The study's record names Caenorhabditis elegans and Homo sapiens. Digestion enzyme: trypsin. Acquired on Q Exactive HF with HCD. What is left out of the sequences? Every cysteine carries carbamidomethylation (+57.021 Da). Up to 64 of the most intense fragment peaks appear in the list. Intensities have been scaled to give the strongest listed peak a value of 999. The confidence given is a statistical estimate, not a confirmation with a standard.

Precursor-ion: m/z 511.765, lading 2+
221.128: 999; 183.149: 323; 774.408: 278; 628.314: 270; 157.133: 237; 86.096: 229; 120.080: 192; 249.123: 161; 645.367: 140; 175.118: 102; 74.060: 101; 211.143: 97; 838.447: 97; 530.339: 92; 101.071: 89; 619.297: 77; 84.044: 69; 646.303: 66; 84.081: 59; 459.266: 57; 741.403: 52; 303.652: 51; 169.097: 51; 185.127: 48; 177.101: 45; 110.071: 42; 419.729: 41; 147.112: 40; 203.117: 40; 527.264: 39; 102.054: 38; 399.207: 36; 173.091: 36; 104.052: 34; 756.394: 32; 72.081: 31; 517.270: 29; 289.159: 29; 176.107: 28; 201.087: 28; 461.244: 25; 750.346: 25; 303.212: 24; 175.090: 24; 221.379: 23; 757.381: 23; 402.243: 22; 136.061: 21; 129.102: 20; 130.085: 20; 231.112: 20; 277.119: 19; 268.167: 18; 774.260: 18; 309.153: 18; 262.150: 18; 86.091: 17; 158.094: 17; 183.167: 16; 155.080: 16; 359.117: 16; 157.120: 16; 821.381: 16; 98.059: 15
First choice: TFEDNIRK
Confidence: 99%
PTMs: none
Calculated mass: 1021.5193 Da
Matched intensity: 52%
Bond coverage: 6 of 7
Protein: Crooked neck-like protein 1 (CRNKL1, Q9BZJ0)
Residues: 230-237
Order not fixed by the main ion series: N5-I6
Fragment ions: 221.128 -> a(2), 774.408 -> y(6), 86.096 -> Imm-L/I, 120.080 -> Imm-F, 249.123 -> b(2), 645.367 -> y(5), 74.060 -> a(1), 530.339 -> y(4), 84.044 -> Imm-E-H2O, 84.081 -> Imm-K-NH3, 147.112 -> y(1), 102.054 -> Imm-E, 756.394 -> y(6)-H2O, 461.244 -> y(7)^2, 303.212 -> y(2), 757.381 -> y(6)-NH3, 129.102 -> y(1)-H2O, 130.085 -> y(1)-NH3, 231.112 -> b(2)-H2O, 277.119 -> internal-FE, 359.117 -> internal-EDN
Probable co-eluting peptide: ALPITQHSR/2 at m/z 511.79, with 175.118 -> y(1), 185.127 -> b(2), 262.150 -> y(2), 399.207 -> y(3), 527.264 -> y(4), 628.314 -> y(5), 741.403 -> y(6), 838.447 -> y(7)